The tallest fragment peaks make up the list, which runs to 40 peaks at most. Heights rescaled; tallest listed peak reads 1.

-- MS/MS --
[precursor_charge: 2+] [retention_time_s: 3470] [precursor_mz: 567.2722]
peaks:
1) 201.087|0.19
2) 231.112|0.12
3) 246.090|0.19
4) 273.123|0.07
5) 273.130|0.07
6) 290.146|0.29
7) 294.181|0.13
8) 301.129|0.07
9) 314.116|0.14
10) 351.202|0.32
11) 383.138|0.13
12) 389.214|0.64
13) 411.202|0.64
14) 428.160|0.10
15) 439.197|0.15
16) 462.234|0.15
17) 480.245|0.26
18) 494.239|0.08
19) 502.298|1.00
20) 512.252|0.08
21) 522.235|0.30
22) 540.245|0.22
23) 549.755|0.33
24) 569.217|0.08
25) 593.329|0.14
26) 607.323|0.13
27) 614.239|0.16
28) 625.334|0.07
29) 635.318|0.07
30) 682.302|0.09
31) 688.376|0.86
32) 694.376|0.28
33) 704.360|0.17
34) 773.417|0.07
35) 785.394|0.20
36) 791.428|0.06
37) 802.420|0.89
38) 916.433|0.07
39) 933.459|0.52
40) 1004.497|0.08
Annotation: 201.087: b(2) | 246.090: internal MN | 290.146: y(2) | 301.129: internal NW | 314.116: b(3)-H2O | 389.214: y(3) | 428.160: b(4)-H2O | 494.239: y(8)-NH3 2+ | 502.298: y(4) | 614.239: b(5)-H2O | 688.376: y(5) | 785.394: y(6)-NH3 | 802.420: y(6) | 916.433: y(7)-NH3 | 933.459: y(7) | 1004.497: y(8)
Best match: EAMNWLVDR [99%]
Molecular formula: C49H76N14O15S; Theoretical neutral mass: 1132.5335 Da; Matched intensity: 57%

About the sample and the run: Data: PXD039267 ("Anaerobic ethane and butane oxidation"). Cell pellets washed in PBS, lysed in 5% SDS with DTT, alkylated with iodoacetamide, S-Trap digestion; nanoLC-MS/MS on Q Exactive HF-X; searched against closed MAGs in Proteome Discoverer. Sample details: organism: enrichment culture dominated by Candidatus Alkanivorans nitratireducens; material: enrichment culture cells; treatment: butane and nitrate; time: Phase 2 (nitrite reduction after nitrate depletion); setting: anaerobic bioreactor. The digestion used trypsin. The peptide ions were fragmented by HCD.